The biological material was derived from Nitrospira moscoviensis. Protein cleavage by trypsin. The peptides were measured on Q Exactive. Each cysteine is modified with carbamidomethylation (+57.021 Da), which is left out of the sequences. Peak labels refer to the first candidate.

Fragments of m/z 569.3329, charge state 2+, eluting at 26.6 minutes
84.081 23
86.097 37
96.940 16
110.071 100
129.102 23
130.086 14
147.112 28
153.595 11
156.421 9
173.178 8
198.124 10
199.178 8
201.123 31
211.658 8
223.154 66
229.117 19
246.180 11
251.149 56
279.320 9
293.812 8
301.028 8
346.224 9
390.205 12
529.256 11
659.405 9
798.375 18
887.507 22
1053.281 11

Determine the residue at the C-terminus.
Lysine, written K.

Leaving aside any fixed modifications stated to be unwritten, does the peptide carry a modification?
Modifications to report: none.

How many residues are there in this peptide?
Number of residues: 10.

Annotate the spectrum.
147.112 [y(1) +K] | 246.180 [y(2) +V] | 659.405 [y(6)] | 251.149 [b(2) +HL] | 390.205 [b(7)++] | 129.102 [y(1)-H2O] | 130.086 [y(1)-NH3] | 346.224 [b(3)-H2O] | 223.154 [a(2)] | 201.123 [internal LD-CO] | 229.117 [internal LD] | 84.081 [imm. K-NH3] | 86.097 [imm. L/I] | 110.071 [imm. H]

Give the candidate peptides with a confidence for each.
HLLDGKDIVK
Estimated confidence: confident, 99%

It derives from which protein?
Cobalt-precorrin-3B C(17)-methyltransferase (cbiH, A0A0K2GAP9), residues 47 to 56.

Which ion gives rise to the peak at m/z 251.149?
The peak at m/z 251.149 is b(2): the first 2 residues (HL), charge 1+.